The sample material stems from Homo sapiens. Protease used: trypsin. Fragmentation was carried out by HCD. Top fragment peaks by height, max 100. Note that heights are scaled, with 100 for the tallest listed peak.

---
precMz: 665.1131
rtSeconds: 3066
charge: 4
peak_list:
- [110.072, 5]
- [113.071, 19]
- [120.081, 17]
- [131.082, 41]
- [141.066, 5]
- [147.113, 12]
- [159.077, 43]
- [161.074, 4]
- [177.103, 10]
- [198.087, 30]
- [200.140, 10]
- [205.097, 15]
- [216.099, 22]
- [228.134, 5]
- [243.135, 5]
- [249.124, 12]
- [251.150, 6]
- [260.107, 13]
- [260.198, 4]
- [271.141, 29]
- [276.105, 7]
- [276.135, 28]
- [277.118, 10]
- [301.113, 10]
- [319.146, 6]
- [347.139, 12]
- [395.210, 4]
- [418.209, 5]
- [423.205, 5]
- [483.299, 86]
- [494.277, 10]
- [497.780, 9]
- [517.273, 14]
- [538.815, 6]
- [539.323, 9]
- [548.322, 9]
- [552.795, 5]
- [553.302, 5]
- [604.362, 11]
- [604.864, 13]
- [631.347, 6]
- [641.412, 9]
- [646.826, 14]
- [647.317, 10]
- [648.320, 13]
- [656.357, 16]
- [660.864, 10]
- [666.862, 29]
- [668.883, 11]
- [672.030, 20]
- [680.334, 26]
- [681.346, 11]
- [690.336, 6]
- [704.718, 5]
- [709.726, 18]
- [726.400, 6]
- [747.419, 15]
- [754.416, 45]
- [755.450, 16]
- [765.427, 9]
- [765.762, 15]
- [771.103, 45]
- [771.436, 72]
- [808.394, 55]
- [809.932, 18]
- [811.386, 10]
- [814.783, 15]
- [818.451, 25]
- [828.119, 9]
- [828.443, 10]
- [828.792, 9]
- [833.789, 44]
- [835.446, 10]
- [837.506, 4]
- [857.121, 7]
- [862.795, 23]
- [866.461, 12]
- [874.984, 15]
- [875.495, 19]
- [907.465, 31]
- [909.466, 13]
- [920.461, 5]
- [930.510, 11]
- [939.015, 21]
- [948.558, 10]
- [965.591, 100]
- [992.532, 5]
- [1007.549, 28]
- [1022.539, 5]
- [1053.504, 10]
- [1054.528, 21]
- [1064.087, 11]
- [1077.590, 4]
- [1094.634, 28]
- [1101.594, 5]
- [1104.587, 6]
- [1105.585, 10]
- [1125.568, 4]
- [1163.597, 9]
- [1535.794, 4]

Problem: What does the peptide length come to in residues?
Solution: Residue count: 24.

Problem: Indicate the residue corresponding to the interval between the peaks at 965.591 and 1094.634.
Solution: For a gap of 129.043, the match is glutamate (E), with residue mass 129.043.

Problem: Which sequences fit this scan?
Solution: ASGMALLHQIQGNELEPLNRPQLK (99%)

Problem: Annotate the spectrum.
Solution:
- imm(H), 110.072
- a2, 131.082
- b2-H2O, 141.066
- y1, 147.113
- b2, 159.077
- b3-H2O, 198.087
- int LN-CO, 200.140
- b3, 216.099
- int LN, 228.134
- int EL, 243.135
- int LH, 251.150
- int GMA, 260.107
- y2, 260.198
- int GNE, 301.113
- a4, 319.146
- b4, 347.139
- y8^2, 483.299
- y9-H2O^2, 538.815
- y10^2, 604.362
- y10^2 M+1, 604.864
- y5, 641.412
- prec-NH3^4, 660.864
- y11^2, 668.883
- y17^3, 672.030
- y18^3, 709.726
- y19^3, 747.419
- y13^2, 754.416
- y6, 755.450
- y20^3, 771.103
- y20^3 M+1, 771.436
- y14-NH3^2, 809.932
- y21^3, 814.783
- y14^2, 818.451
- y22^3, 833.789
- y23^3, 862.795
- y15-NH3^2, 866.461
- y15^2, 874.984
- b9, 909.466
- y16-NH3^2, 930.510
- y16^2, 939.015
- y8-NH3, 948.558
- y8, 965.591
- y17^2, 1007.549
- b10, 1022.539
- y18^2, 1064.087
- y9-NH3, 1077.590
- y9, 1094.634

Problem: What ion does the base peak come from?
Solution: Identity of m/z 965.591: y8 - the last 8 residues (PLNRPQLK), charge 1+.

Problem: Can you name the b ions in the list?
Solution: b2, b3, b4, b9 and b10.